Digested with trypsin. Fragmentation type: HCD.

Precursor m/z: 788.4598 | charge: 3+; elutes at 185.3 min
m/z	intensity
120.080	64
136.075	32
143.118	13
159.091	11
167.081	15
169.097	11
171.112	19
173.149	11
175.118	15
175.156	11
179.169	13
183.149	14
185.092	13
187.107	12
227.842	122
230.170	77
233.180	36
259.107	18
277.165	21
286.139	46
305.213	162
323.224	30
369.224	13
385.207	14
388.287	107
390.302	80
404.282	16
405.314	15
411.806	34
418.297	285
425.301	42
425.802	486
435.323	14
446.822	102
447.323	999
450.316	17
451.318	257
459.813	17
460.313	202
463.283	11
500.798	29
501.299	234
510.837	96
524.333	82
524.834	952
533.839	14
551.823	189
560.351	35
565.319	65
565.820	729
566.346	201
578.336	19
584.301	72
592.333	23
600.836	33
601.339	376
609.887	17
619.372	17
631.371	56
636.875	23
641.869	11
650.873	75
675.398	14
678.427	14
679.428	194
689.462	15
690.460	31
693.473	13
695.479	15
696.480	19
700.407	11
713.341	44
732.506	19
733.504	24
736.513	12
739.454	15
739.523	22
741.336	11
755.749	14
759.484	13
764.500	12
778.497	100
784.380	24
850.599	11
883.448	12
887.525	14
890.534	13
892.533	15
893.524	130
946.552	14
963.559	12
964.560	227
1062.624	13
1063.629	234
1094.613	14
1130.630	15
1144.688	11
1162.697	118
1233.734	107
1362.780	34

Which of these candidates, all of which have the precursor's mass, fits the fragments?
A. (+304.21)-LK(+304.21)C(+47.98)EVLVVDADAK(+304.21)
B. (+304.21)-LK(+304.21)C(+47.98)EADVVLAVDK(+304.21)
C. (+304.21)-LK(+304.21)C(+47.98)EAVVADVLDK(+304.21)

C: (+304.21)-LK(+304.21)C(+47.98)EAVVADVLDK(+304.21).

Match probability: 90%
What each peak is:
internal-AV-28	143.118
internal-AV	171.112
internal-VAD	286.139
tag ion	305.213
internal-VVAD	385.207
a1	390.302
b1	418.297
b2^2	425.802
y1	451.318
b3^2	501.299
b4^2	565.820
y2	566.346
internal-K(+304.21)C(+47.98)	584.301
b5-18^2	592.333
b5^2	601.339
b6-18^2	641.869
b6^2	650.873
y3	679.428
b7^2	700.407
internal-K(+304.21)C(+47.98)E	713.341
y4	778.497
internal-K(+304.21)C(+47.98)EA	784.380
b2	850.599
y5	893.524
y6-18	946.552
y6	964.560
y7	1063.629
b4	1130.630
y8-18	1144.688
y8	1162.697
y9	1233.734
y10	1362.780